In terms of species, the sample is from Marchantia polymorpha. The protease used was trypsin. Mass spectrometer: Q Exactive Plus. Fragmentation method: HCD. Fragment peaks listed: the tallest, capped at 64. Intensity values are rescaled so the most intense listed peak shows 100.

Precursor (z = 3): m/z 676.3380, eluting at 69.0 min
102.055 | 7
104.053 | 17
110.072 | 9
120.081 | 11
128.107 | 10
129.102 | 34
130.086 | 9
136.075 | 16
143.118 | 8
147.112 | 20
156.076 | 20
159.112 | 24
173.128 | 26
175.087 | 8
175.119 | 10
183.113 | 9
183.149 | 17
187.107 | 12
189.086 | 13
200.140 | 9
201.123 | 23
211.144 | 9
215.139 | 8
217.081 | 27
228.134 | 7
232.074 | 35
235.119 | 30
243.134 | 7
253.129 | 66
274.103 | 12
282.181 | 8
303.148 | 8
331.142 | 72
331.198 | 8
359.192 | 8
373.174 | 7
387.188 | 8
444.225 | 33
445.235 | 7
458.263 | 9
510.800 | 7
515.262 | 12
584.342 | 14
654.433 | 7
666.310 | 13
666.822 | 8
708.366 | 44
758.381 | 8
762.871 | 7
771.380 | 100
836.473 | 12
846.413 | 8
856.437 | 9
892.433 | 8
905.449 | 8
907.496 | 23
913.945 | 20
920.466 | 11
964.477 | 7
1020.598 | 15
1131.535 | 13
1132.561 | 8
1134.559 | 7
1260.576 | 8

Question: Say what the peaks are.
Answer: immonium E = 102.06, y1-H2O = 129.10, y1-NH3 = 130.09, y1 = 147.11, a2 = 173.13, b2-H2O = 183.11, b2 = 201.12, internal TDG = 274.10, internal PLA = 282.18, b4 = 373.17, internal TDGL = 387.19, y12(2+) = 666.31, y14-NH3(2+) = 762.87, y14(2+) = 771.38, y7 = 846.41, y16(2+) = 856.44, y17(2+) = 913.95, y18(2+) = 964.48, y10 = 1131.54, y11 = 1260.58

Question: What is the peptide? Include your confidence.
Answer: VTDGLPLAEGLDDGRDQQK [confident]